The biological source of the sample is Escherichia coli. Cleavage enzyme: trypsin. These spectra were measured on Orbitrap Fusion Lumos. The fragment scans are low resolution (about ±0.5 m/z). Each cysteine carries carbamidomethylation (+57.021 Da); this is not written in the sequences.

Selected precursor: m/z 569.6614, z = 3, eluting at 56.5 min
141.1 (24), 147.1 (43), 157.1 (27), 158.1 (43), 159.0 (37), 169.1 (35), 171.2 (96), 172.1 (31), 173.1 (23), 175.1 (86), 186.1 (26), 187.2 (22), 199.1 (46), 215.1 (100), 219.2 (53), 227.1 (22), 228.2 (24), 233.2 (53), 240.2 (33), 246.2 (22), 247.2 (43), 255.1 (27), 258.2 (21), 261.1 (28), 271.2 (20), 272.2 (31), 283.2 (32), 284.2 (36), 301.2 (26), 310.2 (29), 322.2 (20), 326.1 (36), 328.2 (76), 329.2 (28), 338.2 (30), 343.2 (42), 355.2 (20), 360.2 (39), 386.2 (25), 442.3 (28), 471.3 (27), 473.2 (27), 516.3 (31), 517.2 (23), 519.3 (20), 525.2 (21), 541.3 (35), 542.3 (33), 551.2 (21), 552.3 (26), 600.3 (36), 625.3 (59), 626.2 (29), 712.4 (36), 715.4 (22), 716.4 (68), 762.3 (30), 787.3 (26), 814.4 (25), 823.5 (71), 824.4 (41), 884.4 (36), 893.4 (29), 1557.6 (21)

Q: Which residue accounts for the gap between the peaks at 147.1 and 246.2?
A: Peak-to-peak difference 99.1; matches valine (V), residue mass 99.1.

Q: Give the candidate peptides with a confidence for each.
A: VVWRPGKPAAEGVNVK
Posterior probability: 0.99

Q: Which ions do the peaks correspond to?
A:
| m/z | ion |
|---|---|
| 147.1 | y1 |
| 159.0 | imm W |
| 171.2 | a2 |
| 199.1 | b2 |
| 228.2 | y2-H2O |
| 246.2 | y2 |
| 271.2 | b4++ |
| 338.2 | y10+++ |
| 343.2 | y3-NH3 |
| 355.2 | b10+++ |
| 360.2 | y3 |
| 442.3 | y4-NH3 |
| 516.3 | y5 |
| 541.3 | b4 |
| 625.3 | b12++ |
| 716.4 | y7 |
| 787.3 | y8 |
| 823.5 | b7 |
| 824.4 | b7 iso1 |
| 884.4 | y9 |